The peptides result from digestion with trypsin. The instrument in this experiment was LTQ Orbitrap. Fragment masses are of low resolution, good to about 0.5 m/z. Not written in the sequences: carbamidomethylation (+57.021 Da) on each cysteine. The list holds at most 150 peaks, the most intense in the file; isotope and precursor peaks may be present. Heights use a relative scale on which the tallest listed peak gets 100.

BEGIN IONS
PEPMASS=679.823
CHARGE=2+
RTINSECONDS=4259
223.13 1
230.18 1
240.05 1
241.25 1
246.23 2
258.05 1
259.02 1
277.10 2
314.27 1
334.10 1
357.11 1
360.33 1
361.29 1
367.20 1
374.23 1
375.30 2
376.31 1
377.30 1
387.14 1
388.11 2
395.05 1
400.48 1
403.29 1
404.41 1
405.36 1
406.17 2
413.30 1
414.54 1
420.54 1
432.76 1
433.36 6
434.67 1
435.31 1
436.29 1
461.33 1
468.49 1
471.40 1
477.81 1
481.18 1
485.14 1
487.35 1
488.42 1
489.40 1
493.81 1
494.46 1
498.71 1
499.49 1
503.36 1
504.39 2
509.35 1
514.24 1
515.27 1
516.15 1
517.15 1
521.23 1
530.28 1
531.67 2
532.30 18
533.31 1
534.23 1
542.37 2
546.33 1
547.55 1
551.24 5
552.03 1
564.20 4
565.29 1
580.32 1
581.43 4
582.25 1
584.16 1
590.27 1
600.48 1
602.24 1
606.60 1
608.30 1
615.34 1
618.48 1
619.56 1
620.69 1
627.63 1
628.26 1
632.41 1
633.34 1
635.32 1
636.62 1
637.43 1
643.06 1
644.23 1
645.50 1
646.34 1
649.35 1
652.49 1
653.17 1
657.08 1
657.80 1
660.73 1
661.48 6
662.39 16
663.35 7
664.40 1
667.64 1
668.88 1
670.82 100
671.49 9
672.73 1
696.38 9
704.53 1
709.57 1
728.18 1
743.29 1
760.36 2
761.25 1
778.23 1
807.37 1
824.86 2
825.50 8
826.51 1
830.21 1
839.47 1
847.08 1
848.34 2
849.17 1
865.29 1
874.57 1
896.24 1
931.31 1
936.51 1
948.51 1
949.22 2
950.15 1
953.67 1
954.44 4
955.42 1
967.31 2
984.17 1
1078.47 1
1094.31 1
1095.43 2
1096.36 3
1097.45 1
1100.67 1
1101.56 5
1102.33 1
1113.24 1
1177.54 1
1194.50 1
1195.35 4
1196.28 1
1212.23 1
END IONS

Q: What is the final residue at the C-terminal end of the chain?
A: K, that is, lysine.

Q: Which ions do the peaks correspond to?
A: 581.43 -> y5 | 696.38 -> y6 +D | 825.50 -> y7 +E | 954.44 -> y8 +E | 1101.56 -> y9 +F | 551.24 -> y9++ | 670.82 -> parent-H2O++ | 582.25 -> y5 isotope | 826.51 -> y7 isotope | 955.42 -> y8 isotope

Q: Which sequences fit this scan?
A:
- QEFEEDSLEVK(+6) | confident

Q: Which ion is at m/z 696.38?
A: You are looking at y6 at m/z 696.38, which corresponds to the last 6 residues (DSLEVK), charge 1+.

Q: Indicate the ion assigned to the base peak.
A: The peak at m/z 670.82 belongs to parent-H2O++, i.e. the whole peptide after loss of water.